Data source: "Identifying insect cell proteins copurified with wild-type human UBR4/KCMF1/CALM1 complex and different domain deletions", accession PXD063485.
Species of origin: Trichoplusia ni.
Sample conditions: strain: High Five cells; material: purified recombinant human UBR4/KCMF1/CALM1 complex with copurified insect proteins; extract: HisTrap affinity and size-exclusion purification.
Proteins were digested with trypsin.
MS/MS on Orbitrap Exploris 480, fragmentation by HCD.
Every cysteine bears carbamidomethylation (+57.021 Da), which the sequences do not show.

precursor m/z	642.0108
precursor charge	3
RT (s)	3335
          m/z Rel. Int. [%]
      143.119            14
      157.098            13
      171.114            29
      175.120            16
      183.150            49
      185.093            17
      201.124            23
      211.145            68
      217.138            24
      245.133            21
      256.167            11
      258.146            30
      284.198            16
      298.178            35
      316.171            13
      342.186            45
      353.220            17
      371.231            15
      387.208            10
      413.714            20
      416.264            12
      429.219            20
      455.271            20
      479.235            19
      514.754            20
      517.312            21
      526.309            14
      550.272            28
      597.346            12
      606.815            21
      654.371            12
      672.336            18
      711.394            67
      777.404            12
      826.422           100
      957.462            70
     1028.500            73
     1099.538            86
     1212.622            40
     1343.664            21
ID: LGISPLMLAAMN[Deamidated]GHTAAVR [near certain, 99%]
Modifications: deamidation on N12
Share of listed intensity explained: 100%
Cleavages seen: 14 of 18
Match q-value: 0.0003
Precursor neutral mass: 1923.011 Da
Residues the ladder does not order: L1-G2, P5-L6, A16-V18
Marked peaks: 143.12 -> a2 | 157.10 -> int(SP-CO) | 171.11 -> b2 | 175.12 -> y1 | 183.15 -> int(PL-CO) | 185.09 -> int(SP) | 201.12 -> int(IS) | 211.15 -> int(PL) | 217.14 -> int(LM-CO) | 245.13 -> int(LM) | 256.17 -> int(LAA) | 258.15 -> int(GIS) | 284.20 -> b3 | 298.18 -> int(ISP) | 316.17 -> int(MLA) | 342.19 -> int(PLM) | 353.22 -> b4-H2O | 371.23 -> b4 | 387.21 -> int(MLAA) | 413.71 -> y8^2 | 416.26 -> y4 | 429.22 -> int(SPLM) | 455.27 -> int(PLML) | 479.24 -> y9^2 | 514.75 -> y10^2 | 517.31 -> y5 | 526.31 -> int(PLMLA) | 550.27 -> y11^2 | 597.35 -> int(PLMLAA) | 606.82 -> y12^2 | 654.37 -> y6 | 672.34 -> y13^2 | 711.39 -> y7 | 777.40 -> y15^2 | 826.42 -> y8 | 957.46 -> y9 | 1028.50 -> y10 | 1099.54 -> y11 | 1212.62 -> y12 | 1343.66 -> y13